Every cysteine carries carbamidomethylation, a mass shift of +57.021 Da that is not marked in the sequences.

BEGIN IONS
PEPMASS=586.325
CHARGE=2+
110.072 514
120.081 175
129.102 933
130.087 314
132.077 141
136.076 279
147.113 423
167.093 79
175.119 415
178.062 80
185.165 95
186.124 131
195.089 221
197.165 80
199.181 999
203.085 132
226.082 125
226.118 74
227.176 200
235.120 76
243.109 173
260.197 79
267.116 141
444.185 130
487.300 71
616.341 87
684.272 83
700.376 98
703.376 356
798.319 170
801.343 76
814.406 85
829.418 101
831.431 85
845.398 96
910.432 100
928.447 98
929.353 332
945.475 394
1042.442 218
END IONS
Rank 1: LINQSNNQIK
Chance of being right: 99%
Also possible: none
Elemental formula: C49H86N16O17
Share of listed intensity explained: 49%
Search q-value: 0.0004
Neutral mass: 1170.635 Da
Order not shown by the fragments: N6-Q8
Marked peaks: 147.113 [y1], 260.197 [y2], 616.341 [y5], 703.376 [y6], 831.431 [y7], 945.475 [y8], 227.176 [b2], 129.102 [y1-H2O], 130.087 [y1-NH3], 814.406 [y7-NH3], 928.447 [y8-NH3], 199.181 [a2], 444.185 [internal-NQSN]

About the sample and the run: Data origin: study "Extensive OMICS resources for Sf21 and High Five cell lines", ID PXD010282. Species listed for the study: Spodoptera frugiperda and Trichoplusia ni. Experimental condition: strain: Sf21; material: cells; extract: tryptic peptides, high pH reversed-phase prefractionated; method: MaxQuant Andromeda peak list, HCD FTMS. Peptides were produced with trypsin as the protease. Multiply charged fragments may be listed at their singly charged m/z, since the data were charge-deconvoluted.